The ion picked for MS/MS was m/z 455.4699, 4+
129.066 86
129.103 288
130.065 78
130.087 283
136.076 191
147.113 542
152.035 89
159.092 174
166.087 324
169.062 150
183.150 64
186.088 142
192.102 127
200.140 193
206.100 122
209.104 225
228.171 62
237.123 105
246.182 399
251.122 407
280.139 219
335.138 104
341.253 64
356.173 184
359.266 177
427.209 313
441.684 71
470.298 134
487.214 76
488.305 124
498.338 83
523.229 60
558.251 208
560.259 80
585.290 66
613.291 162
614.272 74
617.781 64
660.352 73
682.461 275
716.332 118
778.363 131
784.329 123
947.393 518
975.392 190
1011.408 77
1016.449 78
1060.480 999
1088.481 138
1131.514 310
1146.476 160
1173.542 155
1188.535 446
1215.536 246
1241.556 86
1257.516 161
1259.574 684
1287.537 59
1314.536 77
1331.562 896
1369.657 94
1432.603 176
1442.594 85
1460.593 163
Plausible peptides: no peptide assigned

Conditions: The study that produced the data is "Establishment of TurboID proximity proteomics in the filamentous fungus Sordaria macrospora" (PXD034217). organism=Sordaria macrospora. Protease used: trypsin. Instrument of acquisition: Q Exactive HF. Multiply charged fragments may be listed at their singly charged m/z, since the data were charge-deconvoluted.